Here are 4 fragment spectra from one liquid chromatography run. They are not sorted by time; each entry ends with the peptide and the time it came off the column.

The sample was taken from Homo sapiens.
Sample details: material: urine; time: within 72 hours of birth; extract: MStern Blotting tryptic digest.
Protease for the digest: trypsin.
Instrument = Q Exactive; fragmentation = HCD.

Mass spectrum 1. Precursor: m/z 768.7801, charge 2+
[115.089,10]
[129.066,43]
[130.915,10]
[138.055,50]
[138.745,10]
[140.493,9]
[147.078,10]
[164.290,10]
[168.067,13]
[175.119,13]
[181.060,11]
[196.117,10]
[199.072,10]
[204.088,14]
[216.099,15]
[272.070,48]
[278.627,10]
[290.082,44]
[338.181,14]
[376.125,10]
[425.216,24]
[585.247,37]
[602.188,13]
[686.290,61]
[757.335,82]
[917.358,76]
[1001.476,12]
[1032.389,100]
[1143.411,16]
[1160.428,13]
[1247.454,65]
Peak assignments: 1032.389: y(8); 757.335: y(6); 917.358: y(7); 1247.454: y(10); 686.290: y(5); 272.070: b(2)-H2O; 290.082: b(2); 585.247: y(4); 425.216: y(3); 1143.411: y(9)-NH3; 216.099: internal-SQ; 338.181: y(2); 602.188: b(5)-H2O; 1160.428: y(9); 175.119: y(1)
Leading candidate: EC[Carbamidomethyl]SQDC[Carbamidomethyl]ATC[Carbamidomethyl]SYR
Estimated confidence: 0.99
Eluted at 10.8 min

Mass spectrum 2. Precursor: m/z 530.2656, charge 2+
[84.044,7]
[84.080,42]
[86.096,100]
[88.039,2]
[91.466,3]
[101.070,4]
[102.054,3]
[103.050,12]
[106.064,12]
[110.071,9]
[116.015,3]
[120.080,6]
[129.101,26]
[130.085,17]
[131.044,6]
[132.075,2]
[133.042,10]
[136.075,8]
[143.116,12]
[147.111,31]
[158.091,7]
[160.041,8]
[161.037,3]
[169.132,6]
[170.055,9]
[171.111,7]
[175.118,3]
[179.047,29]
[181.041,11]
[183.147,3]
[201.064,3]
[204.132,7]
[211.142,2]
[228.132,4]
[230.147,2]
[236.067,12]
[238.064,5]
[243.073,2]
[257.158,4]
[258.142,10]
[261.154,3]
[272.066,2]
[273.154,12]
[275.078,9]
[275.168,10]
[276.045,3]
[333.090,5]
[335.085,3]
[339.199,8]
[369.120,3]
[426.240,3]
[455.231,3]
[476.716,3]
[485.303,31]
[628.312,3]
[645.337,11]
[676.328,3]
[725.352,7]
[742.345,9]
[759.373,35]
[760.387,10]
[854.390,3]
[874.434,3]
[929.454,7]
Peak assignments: 86.096: immonium L/I; 84.080: immonium K-NH3; 759.373: y(6); 485.303: y(4); 147.111: y(1); 129.101: y(1)-H2O; 130.085: y(1)-NH3; 143.116: internal-GI-CO; 273.154: a(3); 103.050: a(1); 645.337: y(5); 133.042: immonium C(cam); 258.142: y(2)-NH3; 275.168: y(2); 275.078: internal-NC[Carbamidomethyl]; 742.345: y(6)-NH3; 170.055: b(2)-H2O; 339.199: internal-PIQ; 84.044: immonium Q-NH3; 171.111: internal-GI; 131.044: b(1); 101.070: immonium Q; 257.158: y(2)-H2O; 228.132: internal-IN; 183.147: internal-PI-CO; 628.312: y(5)-NH3; 211.142: internal-PI
Leading candidate: [Carbamyl]-SGINC[Carbamidomethyl]PIQK
Estimated confidence: 0.90
Eluted at 17.9 min

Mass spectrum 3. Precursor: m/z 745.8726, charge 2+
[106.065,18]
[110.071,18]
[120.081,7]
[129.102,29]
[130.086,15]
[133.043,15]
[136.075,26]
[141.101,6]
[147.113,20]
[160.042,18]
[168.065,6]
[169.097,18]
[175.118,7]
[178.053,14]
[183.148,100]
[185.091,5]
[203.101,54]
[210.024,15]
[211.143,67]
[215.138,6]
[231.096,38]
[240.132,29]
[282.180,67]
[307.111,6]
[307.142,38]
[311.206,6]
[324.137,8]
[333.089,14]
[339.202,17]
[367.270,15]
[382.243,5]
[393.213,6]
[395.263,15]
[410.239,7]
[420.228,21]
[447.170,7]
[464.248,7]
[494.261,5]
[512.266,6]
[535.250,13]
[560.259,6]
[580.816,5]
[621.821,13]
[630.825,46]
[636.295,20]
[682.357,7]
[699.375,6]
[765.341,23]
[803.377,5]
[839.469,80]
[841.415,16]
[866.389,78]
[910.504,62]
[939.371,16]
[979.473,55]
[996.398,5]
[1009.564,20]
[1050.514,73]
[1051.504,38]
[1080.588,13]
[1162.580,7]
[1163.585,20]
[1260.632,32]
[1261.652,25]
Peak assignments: 866.389: y(7); 1050.514: y(9); 282.180: internal-PLA; 979.473: y(8); 203.101: a(2); 630.825: y(11)^2; 231.096: b(2); 307.142: y(2); 1260.632: y(11); 129.102: y(1)-H2O; 765.341: y(6); 420.228: y(3); 1163.585: y(10); 636.295: y(5); 147.113: y(1); 395.263: internal-PLAL; 133.043: immonium C(cam); 130.086: y(1)-NH3; 621.821: y(11)-H2O^2; 535.250: y(4); 447.170: internal-TETD; 512.266: b(5); 494.261: b(5)-H2O
Leading candidate: TEPLALTETDIC[Carbamidomethyl]K
Estimated confidence: 0.99
Eluted at 34.4 min

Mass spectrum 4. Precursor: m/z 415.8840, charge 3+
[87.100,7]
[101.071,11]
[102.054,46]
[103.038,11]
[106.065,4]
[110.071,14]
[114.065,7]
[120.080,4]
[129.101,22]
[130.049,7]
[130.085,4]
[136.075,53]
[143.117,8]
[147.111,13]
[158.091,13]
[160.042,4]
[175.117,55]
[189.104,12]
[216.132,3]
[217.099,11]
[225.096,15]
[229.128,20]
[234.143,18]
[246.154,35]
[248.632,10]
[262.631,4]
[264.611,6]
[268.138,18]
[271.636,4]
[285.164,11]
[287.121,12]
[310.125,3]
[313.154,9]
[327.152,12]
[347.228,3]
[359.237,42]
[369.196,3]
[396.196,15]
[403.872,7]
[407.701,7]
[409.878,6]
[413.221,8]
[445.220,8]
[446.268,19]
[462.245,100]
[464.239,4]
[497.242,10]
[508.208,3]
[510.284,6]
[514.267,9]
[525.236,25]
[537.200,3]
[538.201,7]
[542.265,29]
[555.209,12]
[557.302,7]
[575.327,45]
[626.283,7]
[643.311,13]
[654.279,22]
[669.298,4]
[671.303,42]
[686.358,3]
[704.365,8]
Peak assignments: 462.245: y(4); 175.117: y(1); 102.054: immonium E; 575.327: y(5); 359.237: y(3); 671.303: b(5); 246.154: y(2); 542.265: b(4); 525.236: b(4)-NH3; 654.279: b(5)-NH3; 229.128: y(2)-NH3; 268.138: b(2)-NH3; 396.196: b(3)-NH3; 643.311: a(5); 158.091: y(1)-NH3; 189.104: internal-LC-CO; 327.152: b(5)-H2O^2; 285.164: b(2); 217.099: internal-LC; 101.071: a(1); 514.267: a(4); 445.220: y(4)-NH3; 704.365: y(6); 413.221: b(3); 409.878: parent-H2O^3; 262.631: b(4)-H2O^2; 271.636: b(4)^2; 686.358: y(6)-H2O
Leading candidate: QRQEELCLAR
Estimated confidence: 0.99
Eluted at 18.4 min